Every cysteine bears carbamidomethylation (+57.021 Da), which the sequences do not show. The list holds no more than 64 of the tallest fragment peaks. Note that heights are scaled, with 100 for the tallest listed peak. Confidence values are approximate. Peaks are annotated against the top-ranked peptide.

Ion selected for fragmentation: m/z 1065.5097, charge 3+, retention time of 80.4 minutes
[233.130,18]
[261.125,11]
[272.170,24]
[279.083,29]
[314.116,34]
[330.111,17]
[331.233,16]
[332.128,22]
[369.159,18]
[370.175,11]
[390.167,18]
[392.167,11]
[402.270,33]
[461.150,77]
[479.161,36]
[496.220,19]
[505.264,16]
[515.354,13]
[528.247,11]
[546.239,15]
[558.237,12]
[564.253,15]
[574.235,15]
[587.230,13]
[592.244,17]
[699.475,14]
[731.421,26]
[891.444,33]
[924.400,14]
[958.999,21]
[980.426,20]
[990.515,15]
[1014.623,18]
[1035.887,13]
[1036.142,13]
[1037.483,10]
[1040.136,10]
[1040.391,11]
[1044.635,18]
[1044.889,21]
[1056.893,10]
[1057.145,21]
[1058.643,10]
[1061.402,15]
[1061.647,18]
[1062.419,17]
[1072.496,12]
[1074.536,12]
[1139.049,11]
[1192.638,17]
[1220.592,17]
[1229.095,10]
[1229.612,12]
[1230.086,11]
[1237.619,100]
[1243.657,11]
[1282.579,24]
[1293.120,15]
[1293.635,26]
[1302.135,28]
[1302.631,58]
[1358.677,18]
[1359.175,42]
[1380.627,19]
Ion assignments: 331.233 y3 | 402.270 y4 | 515.354 y5 | 699.475 y7 | 1192.638 y11 | 958.999 y17²⁺ | 1237.619 y22²⁺ | 1302.135 y23²⁺ | 1358.677 y24²⁺ | 332.128 b3 | 479.161 b4 | 592.244 b5 | 1229.095 y22-NH3²⁺ | 1293.120 y23-H2O²⁺ | 314.116 b3-H2O | 461.150 b4-H2O | 528.247 b5-CH4SO | 574.235 b5-H2O | 564.253 a5 | 390.167 internal-M[+15.9949]IE | 392.167 internal-MM[+15.9949]I | 558.237 internal-PTETE | 1302.631 y23²⁺ isotope | 1359.175 y24²⁺ isotope
Leading candidate: EAMM[+15.9949]IEPTETEPRENLDAFCDALIAIAK
Conf.: 0.85
Formula: C136H220N34O48S3
Precursor error: +2.9 ppm
Explained intensity: 50%
Bonds covered: 10 of 27
Neutral mass: 3193.507 Da
Residues whose order the peaks leave open: E1-M3, P7-E11, P12-D17, A18-D21, A22-L23, I26-K28

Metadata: Source organism: Moorella thermoacetica ATCC 39073. Conditions of this sample: strain: ATCC 39073; material: spores; treatment: sporulation at 55 °C; medium: meat liver agar; extract: total spore protein extract. Protein cleavage by trypsin. Instrument: Exactive Plus, HCD.